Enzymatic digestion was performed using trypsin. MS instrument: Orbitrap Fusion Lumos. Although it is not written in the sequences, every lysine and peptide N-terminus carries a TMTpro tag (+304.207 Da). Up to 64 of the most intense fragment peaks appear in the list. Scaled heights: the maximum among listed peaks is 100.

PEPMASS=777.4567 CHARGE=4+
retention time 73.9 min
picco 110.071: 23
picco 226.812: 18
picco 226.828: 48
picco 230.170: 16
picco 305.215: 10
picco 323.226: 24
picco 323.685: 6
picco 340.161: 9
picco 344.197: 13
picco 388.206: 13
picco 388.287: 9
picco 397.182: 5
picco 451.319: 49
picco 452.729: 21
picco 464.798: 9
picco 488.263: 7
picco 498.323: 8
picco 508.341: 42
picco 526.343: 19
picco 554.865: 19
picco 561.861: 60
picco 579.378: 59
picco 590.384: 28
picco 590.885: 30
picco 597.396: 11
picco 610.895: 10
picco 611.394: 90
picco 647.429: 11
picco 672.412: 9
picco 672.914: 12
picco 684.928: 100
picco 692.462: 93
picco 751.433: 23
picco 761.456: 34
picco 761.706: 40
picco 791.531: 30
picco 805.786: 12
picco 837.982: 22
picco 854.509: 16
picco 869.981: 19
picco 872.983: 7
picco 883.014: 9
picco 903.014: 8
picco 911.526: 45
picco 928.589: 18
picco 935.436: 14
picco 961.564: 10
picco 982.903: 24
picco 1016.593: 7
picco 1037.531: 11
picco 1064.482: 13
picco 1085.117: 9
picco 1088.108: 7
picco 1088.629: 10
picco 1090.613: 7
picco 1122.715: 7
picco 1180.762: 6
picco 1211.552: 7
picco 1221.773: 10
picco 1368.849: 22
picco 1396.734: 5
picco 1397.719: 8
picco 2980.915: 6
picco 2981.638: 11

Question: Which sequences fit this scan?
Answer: KLNSAVFPGGQGGPLM(+15.99)HVIAGK
Certainty: 0.99

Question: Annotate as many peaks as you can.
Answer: 110.071 is imm. H, 305.215 is intact tag, 340.161 is internal PGGQ, 344.197 is internal VFP, 397.182 is internal PGGQG, 451.319 is y1, 464.798 is y6(2+), 508.341 is y2, 526.343 is b4(2+), 561.861 is b5(2+), 579.378 is y3, 611.394 is b6(2+), 684.928 is b7(2+), 692.462 is y4, 761.456 is parent-64(4+), 761.706 is parent-64(4+) isotope, 791.531 is y5, 805.786 is b18(3+), 837.982 is y15-64(2+), 854.509 is b11(2+), 869.981 is y15(2+), 883.014 is b12(2+), 903.014 is b13-17(2+), 911.526 is b13(2+), 928.589 is y6, 1016.593 is b15(2+), 1122.715 is b5, 1221.773 is b6, 1368.849 is b7

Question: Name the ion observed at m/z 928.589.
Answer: mz=928.589; ion=y6; description=the last 6 residues (HVIAGK), charge 1+

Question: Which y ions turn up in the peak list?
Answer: y1, y2, y3, y4, y5, y6 and y15.

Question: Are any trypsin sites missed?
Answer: 1, C-terminal to K1.